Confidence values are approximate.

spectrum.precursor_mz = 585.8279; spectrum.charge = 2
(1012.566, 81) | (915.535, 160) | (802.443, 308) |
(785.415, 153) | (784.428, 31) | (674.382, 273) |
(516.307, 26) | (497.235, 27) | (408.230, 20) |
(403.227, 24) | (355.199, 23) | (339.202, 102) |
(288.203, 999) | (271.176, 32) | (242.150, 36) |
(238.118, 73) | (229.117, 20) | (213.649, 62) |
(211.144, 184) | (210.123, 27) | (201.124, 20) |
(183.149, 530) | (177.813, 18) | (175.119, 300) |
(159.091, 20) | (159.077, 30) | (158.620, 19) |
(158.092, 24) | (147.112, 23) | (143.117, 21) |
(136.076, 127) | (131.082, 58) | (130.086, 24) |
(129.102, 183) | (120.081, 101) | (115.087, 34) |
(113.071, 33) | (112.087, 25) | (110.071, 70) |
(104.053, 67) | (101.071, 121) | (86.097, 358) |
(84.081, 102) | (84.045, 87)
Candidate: GTPLQSAIDIR
How sure: near certain, 99%
Molecular formula: C50H87N15O17
Calculated monoisotopic mass: 1169.6404 Da
Intensity explained: 80%
Bond coverage: 8 of 10
Observed mass: 1169.641 Da
Residues the ladder does not order: G1-T2, S6-A7
Ion assignments: 84.045 -> Imm-Q-17; 86.097 -> Imm-L/I; 101.071 -> Imm-Q; 112.087 -> Imm-R-17; 131.082 -> a2; 158.092 -> y1-17; 159.077 -> b2; 175.119 -> y1; 183.149 -> internal PL-28; 201.124 -> internal ID-28; 211.144 -> internal PL; 229.117 -> internal ID; 238.118 -> b3-18; 242.150 -> internal LQ; 271.176 -> y2-17; 288.203 -> y2; 339.202 -> internal PLQ; 403.227 -> y3; 516.307 -> y4; 674.382 -> y6; 784.428 -> y7-18; 785.415 -> y7-17; 802.443 -> y7; 915.535 -> y8; 1012.566 -> y9

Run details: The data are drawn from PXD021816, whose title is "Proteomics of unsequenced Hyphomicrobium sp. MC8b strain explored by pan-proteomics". Organism of origin: Hyphomicrobium sp. MC8b. The peptides result from digestion with trypsin. Instrument = Q Exactive HF.